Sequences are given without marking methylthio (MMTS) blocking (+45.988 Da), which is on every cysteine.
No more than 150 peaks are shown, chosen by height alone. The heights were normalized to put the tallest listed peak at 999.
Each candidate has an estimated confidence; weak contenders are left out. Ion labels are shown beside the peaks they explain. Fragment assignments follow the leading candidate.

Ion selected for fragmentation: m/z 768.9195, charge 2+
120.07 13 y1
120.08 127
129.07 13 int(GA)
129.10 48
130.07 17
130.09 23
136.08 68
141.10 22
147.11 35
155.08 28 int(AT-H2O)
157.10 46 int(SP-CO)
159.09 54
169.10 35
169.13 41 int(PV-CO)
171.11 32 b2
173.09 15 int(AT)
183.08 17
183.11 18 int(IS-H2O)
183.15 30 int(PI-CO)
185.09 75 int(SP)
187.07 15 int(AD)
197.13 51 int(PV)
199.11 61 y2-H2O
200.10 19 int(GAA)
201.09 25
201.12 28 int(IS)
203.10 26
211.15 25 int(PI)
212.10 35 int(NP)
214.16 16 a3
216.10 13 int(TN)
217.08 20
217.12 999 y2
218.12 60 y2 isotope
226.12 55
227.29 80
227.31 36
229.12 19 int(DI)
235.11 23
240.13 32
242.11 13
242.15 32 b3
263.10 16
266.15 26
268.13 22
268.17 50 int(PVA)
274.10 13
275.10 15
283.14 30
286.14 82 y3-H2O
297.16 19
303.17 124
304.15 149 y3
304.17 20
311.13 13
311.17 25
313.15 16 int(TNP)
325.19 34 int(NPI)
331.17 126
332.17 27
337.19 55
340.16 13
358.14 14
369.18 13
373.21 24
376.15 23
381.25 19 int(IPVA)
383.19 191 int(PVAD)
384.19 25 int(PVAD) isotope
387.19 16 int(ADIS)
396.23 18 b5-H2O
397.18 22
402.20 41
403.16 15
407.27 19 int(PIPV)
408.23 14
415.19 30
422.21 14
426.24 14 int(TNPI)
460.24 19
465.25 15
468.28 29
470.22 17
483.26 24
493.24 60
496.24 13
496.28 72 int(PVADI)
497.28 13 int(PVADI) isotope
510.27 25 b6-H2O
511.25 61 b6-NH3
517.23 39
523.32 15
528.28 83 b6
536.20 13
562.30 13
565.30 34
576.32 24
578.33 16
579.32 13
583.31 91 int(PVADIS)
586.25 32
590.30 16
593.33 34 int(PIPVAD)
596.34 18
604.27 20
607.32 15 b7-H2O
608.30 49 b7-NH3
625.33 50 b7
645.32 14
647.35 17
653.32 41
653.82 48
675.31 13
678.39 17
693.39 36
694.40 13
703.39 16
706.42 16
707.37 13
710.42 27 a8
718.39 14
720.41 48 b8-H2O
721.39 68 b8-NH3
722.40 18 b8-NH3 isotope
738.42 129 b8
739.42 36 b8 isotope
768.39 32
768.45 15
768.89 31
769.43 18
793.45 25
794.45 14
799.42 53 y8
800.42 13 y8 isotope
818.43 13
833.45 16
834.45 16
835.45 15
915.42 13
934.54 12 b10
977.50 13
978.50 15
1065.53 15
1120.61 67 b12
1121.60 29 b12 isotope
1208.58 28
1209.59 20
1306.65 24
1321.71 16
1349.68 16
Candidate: IGAATNPIPVADISPT, almost certain, 99%
Molecular formula: C68H113N17O23
Error: +3.2 ppm
Explained intensity: 56%
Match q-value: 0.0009
Residues whose order the peaks leave open: I1-G2, A4-N6, P9-V10, A11-D12

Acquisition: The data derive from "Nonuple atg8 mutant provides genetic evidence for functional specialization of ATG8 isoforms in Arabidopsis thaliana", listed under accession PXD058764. The sample analysed here came from Arabidopsis thaliana. Enzymatic digestion was performed using trypsin. Fragmentation by HCD; spectra measured on Orbitrap Exploris 480.